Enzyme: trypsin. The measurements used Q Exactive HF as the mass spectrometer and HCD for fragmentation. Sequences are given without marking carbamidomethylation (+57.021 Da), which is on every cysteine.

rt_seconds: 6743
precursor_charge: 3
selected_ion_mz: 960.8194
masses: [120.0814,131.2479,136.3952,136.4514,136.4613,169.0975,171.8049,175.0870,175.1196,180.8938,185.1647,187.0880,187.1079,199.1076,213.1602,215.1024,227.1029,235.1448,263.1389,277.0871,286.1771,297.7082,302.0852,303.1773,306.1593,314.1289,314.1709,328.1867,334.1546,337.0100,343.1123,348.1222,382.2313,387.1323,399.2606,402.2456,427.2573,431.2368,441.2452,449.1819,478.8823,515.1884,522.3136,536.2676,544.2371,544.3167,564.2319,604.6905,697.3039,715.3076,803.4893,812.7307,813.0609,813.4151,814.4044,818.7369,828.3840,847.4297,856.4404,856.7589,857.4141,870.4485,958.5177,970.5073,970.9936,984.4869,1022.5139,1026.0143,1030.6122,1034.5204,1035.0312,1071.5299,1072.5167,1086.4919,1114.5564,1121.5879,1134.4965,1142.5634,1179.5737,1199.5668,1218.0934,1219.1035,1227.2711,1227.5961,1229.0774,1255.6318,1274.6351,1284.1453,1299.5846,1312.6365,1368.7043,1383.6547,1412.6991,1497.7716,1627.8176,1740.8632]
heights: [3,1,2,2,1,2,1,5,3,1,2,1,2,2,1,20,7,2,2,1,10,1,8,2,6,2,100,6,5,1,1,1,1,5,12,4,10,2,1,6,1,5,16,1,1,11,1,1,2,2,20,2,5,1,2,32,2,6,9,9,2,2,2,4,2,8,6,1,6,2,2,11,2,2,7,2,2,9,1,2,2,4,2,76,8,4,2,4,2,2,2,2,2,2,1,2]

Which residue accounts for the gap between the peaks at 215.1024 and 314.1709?
Observed 99.0685, residue mass 99.0684, matched to valine (V).

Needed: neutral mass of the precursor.
Mass (neutral) 2879.436 Da, computed as (m/z − 1.00728) × 3.

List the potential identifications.
VDVLPECQSLIEELLASHSTDLQQR (99%)

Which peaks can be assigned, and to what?
y1 at 175.1196; internal VL-CO at 185.1647; a2 at 187.1079; internal PE-CO at 199.1076; internal VL at 213.1602; b2 at 215.1024; internal PE at 227.1029; a3 at 286.1771; y2 at 303.1773; b3 at 314.1709; internal DVL at 328.1867; internal PEC at 387.1323; a4 at 399.2606; b4 at 427.2573; y3 at 431.2368; internal PECQ at 515.1884; y9(2+) at 536.2676; y4 at 544.3167; internal PECQSL at 715.3076; y7 at 847.4297; y15(2+) at 870.4485; y17(2+) at 970.5073; y8 at 984.4869; y18-NH3(2+) at 1026.0143; y18(2+) at 1034.5204; y18(2+) isotope at 1035.0312; y9 at 1071.5299; y19(2+) at 1114.5564; y10 at 1142.5634; y21-NH3(2+) at 1219.1035; y21(2+) at 1227.5961; y11 at 1255.6318; y22(2+) at 1284.1453; y12 at 1368.7043; y13 at 1497.7716

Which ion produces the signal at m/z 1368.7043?
m/z 1368.7043 corresponds to y12, i.e. the last 12 residues (LLASHSTDLQQR), charge 1+.

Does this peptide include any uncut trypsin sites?
The peptide contains none.

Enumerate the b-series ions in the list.
b2, b3 and b4.

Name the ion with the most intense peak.
mz=314.1709; ion=b3; description=the first 3 residues (VDV), charge 1+